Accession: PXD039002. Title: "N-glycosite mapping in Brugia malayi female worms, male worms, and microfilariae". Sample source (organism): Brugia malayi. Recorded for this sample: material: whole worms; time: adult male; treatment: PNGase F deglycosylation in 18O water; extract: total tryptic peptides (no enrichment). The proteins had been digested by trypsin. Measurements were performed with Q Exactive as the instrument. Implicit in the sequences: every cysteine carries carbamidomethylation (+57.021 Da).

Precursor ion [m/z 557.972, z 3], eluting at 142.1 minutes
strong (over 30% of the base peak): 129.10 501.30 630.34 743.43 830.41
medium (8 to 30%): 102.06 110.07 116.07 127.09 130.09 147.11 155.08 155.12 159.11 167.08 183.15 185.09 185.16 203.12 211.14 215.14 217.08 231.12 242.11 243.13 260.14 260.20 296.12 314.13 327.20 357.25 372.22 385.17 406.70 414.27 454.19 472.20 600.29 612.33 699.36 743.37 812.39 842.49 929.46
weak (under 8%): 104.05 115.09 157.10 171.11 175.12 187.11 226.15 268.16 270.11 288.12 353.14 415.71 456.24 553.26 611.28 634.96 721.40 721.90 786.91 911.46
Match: VMKPSEASVIESGPLK (99%)
Modifications: none | Elemental formula: C73H126N18O24S | Share of listed intensity explained: 85% | Backbone bonds with an ion: 11 of 15 | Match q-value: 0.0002 | Protein: Prion-like-, putative (Bma-ketn-1, A0A4E9FQM8) | Precursor neutral mass: 1670.894 Da | Residues whose order the peaks leave open: K3-A7
Explained peaks:
| m/z | ion |
|---|---|
| 102.06 | immonium E |
| 104.05 | immonium M |
| 127.09 | int GP-CO |
| 129.10 | y1-H2O |
| 130.09 | y1-NH3 |
| 147.11 | y1 |
| 155.08 | int GP |
| 157.10 | int PS-CO |
| 159.11 | int SV-CO |
| 167.08 | int PS-H2O |
| 183.15 | int PL-CO |
| 185.09 | int PS |
| 187.11 | int SV |
| 203.12 | a2 |
| 211.14 | int PL |
| 215.14 | int IE-CO |
| 217.08 | int SE |
| 226.15 | int KP |
| 231.12 | b2 |
| 242.11 | int SGP |
| 243.13 | int IE |
| 260.14 | int MK |
| 260.20 | y2 |
| 268.16 | int GPL |
| 270.11 | int SEA-H2O |
| 288.12 | int SEA |
| 296.12 | int PSE-H2O |
| 314.13 | int PSE |
| 357.25 | y3 |
| 372.22 | y7^2 |
| 385.17 | int PSEA |
| 406.70 | b8-H2O^2 |
| 414.27 | y4 |
| 415.71 | b8^2 |
| 456.24 | b9-H2O^2 |
| 472.20 | int PSEAS |
| 501.30 | y5 |
| 612.33 | y6-H2O |
| 630.34 | y6 |
| 721.40 | y14^2 |
| 721.90 | y14^2 iso1 |
| 743.37 | b7 |
| 743.43 | y7 |
| 786.91 | y15^2 |
| 812.39 | b8-H2O |
| 830.41 | b8 |
| 842.49 | y8 |
| 911.46 | b9-H2O |